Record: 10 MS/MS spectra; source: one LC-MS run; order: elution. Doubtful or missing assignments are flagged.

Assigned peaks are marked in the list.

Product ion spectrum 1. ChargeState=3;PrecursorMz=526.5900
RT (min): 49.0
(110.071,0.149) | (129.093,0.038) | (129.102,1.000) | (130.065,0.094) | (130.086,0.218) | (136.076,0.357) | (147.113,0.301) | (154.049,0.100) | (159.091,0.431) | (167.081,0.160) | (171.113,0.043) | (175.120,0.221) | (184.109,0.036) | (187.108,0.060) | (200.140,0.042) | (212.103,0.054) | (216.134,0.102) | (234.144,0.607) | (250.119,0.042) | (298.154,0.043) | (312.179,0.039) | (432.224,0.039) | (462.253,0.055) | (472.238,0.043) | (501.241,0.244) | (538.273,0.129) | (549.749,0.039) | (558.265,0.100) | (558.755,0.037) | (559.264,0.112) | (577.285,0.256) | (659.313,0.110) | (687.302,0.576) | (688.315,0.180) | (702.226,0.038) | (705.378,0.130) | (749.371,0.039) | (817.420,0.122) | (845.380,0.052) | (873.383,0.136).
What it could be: unknown
Precursor neutral mass: 1576.748 Da

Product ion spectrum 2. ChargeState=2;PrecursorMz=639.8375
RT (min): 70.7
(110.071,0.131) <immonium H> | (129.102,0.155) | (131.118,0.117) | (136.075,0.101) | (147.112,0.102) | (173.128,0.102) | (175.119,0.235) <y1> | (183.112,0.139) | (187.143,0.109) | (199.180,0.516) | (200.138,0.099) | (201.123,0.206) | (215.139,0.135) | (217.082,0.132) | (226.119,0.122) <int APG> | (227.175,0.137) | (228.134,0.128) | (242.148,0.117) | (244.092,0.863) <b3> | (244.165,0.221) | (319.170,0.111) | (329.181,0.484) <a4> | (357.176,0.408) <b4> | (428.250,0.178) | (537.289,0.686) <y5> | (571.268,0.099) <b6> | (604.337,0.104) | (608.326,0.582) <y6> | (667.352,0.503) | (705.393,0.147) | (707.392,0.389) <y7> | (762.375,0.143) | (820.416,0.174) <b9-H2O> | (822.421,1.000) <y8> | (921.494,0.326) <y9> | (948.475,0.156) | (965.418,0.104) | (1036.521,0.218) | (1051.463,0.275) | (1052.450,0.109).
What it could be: {"AGDLVDVAPGHAR as its M+1 isotope": "99%"}
Mods: none
Elemental formula: C54H88N18O18
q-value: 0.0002
Precursor neutral mass: 1277.660 Da (M+1 peak)

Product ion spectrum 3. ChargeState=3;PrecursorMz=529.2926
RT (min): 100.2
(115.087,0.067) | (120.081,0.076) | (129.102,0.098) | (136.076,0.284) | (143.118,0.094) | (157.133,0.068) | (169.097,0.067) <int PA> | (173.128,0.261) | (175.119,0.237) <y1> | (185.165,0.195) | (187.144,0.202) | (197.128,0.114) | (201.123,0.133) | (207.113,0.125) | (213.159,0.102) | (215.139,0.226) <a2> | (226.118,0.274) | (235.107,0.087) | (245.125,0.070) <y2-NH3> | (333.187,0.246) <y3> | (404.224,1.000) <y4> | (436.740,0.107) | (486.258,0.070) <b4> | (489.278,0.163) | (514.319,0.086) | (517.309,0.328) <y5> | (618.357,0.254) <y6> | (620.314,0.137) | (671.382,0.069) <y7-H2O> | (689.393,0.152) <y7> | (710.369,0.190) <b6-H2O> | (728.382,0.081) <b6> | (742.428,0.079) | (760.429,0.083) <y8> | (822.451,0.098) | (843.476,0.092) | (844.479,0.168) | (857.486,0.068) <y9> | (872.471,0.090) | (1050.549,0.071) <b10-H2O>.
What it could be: {"EIDKELPAATIAASR as its M+1 isotope": "99%"}
Mods: none
Elemental formula: C68H117N19O24
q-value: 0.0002
Precursor neutral mass: 1584.856 Da (M+1 peak)

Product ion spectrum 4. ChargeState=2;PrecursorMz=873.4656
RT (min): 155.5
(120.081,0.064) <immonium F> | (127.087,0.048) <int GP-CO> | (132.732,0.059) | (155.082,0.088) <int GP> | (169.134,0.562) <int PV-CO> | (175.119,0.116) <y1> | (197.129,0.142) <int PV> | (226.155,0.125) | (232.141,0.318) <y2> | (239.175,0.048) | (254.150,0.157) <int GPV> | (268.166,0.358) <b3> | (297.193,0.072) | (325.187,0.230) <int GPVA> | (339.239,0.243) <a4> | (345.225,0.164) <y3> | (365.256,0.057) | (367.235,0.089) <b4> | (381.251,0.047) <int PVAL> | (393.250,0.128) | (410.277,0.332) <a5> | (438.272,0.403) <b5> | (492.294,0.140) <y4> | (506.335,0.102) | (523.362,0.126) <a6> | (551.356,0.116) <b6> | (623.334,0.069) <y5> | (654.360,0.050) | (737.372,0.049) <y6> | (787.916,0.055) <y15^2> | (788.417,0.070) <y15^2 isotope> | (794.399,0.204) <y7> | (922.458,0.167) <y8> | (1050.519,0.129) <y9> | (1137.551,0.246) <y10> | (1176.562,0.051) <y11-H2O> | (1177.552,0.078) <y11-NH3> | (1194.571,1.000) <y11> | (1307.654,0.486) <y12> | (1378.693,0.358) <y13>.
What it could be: {"LGPVALGSQQGNMFLGR as its M+1 isotope": "99%"}
Mods: none
Elemental formula: C76H125N23O22S
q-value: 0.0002
Precursor neutral mass: 1744.917 Da (M+1 peak)

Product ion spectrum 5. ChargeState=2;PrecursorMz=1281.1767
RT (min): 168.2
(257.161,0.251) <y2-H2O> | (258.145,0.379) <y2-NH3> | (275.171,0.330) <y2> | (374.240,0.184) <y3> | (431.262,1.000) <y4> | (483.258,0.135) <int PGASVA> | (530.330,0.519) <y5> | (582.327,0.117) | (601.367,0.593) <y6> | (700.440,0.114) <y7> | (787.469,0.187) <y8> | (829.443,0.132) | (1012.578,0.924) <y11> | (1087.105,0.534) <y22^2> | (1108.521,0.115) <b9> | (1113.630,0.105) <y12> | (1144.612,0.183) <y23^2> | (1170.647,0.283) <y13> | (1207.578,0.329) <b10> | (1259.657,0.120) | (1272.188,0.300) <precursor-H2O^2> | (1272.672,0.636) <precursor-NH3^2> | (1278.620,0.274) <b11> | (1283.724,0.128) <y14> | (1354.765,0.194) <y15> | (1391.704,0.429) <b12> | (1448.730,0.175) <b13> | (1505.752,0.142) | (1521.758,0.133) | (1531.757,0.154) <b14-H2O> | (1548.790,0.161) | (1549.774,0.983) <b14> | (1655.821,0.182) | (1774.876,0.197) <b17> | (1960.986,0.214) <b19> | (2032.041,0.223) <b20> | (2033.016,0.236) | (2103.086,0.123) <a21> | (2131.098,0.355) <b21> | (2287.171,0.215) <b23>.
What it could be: {"C[Carbamidomethyl]LN[Deamidated]GLRETYVALGTPGASVAVGVQK": "90%"}
Mods: carbamidomethylation on C1 and deamidation on N3
Elemental formula: C111H185N31O36S
Precursor neutral mass: 2560.339 Da

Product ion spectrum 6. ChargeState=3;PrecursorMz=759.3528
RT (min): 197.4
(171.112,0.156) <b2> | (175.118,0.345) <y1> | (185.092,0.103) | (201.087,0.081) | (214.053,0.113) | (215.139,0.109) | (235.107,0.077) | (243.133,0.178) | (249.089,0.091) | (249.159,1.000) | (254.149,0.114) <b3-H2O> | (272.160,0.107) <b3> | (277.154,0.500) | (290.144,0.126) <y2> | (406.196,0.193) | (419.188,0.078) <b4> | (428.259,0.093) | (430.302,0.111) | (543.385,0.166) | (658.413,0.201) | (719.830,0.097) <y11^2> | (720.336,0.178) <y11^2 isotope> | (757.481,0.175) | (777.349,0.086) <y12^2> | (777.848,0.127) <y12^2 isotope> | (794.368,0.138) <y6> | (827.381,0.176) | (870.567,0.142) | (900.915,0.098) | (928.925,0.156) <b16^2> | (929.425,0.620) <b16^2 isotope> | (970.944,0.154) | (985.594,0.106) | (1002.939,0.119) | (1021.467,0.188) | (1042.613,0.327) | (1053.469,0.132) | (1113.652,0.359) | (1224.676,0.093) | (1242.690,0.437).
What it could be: {"GITM[Oxidation]GFVDLMREDFVEEDR as its M+1 isotope": "99%"}
Mods: oxidation on M4
Elemental formula: C97H151N25O34S2
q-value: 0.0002
Precursor neutral mass: 2275.037 Da (M+1 peak)

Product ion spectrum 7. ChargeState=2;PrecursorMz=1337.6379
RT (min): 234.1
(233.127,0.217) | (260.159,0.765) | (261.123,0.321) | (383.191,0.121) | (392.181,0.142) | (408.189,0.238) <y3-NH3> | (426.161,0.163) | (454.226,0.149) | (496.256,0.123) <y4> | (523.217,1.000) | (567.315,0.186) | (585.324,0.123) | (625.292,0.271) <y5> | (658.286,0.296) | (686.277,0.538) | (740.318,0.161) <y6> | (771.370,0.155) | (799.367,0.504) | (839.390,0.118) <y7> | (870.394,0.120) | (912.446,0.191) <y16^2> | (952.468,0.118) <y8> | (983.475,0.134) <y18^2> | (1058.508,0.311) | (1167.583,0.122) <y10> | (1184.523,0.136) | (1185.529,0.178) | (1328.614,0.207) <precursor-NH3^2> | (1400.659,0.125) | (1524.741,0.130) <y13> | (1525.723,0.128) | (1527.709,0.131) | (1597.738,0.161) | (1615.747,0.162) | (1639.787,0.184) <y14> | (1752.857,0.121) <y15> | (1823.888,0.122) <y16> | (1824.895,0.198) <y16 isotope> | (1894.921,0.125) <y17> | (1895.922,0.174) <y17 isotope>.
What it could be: {"NFSEETAAAIDEEVSKLVDEAYSR as its M+1 isotope": "98%"}
Mods: none
Elemental formula: C114H177N29O45
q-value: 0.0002
Precursor neutral mass: 2673.261 Da (M+1 peak)

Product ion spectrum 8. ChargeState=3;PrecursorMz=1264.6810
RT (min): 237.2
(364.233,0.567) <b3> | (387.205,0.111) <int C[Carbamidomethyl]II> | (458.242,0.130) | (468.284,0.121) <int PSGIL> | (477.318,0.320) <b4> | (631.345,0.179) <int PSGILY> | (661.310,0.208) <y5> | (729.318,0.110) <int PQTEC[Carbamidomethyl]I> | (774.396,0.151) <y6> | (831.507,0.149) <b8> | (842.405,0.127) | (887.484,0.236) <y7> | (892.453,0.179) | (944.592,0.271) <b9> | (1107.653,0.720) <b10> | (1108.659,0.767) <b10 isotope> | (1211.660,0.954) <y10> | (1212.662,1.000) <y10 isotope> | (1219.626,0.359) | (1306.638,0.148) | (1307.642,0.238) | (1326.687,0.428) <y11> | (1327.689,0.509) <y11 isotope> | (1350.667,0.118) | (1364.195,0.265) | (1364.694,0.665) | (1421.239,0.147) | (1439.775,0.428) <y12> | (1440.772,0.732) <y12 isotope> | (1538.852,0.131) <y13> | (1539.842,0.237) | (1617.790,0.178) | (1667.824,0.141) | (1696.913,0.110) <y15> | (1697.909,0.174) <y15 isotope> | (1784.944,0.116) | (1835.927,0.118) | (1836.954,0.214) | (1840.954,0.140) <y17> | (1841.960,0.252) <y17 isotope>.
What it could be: {"LHLIPSGILYPQTEC[Carbamidomethyl]IIGSGTVIDPQVLIEELDR as its M+3 isotope": "80%", "LHLIPSGILYPQ[Deamidated]TEC[Carbamidomethyl]IIGSGTVIDPQVLIEELDR as its M+2 isotope": "10%"}
Either deamidation, or the instrument picked a heavier isotope.
Precursor neutral mass: 3791.021 Da (M+3 peak)

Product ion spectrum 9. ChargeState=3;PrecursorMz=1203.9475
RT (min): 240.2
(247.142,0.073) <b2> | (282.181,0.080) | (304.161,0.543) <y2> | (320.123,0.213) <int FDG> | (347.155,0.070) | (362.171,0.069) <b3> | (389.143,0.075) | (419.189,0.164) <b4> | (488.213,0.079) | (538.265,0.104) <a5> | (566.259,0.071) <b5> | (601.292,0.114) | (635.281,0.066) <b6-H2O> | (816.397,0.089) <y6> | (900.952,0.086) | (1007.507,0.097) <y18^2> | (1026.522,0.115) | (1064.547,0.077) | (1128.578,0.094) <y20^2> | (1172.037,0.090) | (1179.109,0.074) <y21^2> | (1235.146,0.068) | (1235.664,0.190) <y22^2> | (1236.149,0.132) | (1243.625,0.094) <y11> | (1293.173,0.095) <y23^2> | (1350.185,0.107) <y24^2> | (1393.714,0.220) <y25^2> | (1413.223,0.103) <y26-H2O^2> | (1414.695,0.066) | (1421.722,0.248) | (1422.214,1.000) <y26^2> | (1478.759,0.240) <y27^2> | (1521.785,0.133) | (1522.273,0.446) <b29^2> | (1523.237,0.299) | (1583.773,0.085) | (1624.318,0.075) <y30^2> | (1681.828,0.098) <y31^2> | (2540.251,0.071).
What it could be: {"VFDGFSIGSNDLTQ[Deamidated]LTLGLDRDSGLVAHIFDER as its M+1 isotope": "90%"}
Mods: deamidation on Q14
Elemental formula: C159H246N42O54
Precursor neutral mass: 3608.821 Da (M+1 peak)

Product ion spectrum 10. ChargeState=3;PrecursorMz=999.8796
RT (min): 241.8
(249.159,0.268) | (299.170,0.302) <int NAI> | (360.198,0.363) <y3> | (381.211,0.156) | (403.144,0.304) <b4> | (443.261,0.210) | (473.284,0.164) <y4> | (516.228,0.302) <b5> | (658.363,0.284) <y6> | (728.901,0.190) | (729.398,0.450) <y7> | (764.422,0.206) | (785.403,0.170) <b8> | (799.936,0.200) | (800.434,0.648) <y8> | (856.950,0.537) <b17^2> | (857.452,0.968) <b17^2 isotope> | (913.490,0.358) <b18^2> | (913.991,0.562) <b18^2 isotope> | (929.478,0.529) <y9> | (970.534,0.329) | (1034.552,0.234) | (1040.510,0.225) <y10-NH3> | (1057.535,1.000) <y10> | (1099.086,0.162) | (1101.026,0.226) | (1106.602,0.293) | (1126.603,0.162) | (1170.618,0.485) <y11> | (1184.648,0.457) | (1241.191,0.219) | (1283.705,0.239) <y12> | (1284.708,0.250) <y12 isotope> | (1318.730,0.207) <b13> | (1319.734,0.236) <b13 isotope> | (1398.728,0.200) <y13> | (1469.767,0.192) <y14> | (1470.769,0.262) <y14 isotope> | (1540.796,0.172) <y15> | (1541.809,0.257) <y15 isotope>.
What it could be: {"DTGELLGVHIIGIHAADLIQEAANAIANR as its M+2 isotope": "90%"}
Mods: none
Elemental formula: C130H215N39O42
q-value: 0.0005
Precursor neutral mass: 2996.617 Da (M+2 peak)

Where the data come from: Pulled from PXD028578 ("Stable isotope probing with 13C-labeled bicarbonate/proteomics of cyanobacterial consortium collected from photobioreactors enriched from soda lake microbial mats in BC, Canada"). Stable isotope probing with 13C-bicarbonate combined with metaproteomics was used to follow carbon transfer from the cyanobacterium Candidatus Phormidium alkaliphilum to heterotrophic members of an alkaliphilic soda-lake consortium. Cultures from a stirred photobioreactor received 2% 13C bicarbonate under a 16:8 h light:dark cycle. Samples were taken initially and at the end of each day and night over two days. Conditions of this sample: organism: cyanobacterial consortium (Candidatus Phormidium alkaliphilum with heterotrophic bacteria); material: cell pellet; treatment: 13C-bicarbonate (2% 13C); setting: stirred photobioreactor, 16:8 h light:dark. Cleaved with trypsin. Acquired on Q Exactive with HCD.